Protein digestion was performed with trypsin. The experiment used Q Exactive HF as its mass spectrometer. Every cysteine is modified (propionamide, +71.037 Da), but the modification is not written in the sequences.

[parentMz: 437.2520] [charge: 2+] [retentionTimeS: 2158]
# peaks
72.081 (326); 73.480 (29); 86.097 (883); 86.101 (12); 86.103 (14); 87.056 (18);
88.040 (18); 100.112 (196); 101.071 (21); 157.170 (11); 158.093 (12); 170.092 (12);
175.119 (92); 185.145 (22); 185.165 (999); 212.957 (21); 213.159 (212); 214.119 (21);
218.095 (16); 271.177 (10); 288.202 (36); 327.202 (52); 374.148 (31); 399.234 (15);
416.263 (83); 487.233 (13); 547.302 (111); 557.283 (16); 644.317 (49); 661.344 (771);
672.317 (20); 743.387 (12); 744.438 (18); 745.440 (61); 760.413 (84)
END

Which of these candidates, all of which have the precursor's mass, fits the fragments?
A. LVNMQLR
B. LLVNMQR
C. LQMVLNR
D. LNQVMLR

Answer: A
The b and y ion matches total 8 for A, 2 for B, 2 for C and 3 for D.

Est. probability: 0.99
Identified fragments: y1 175.119, y2 288.202, y3 416.263, y4 547.302, y5 661.344, y6 760.413, b2 213.159, b3 327.202, y1-NH3 158.093, y2-NH3 271.177, y3-NH3 399.234, y5-NH3 644.317, y6-NH3 743.387, a2 185.165, internal VN 214.119, internal NMQ 374.148, internal NMQL 487.233, imm(V) 72.081, imm(L/I) 86.097, imm(N) 87.056, imm(Q) 101.071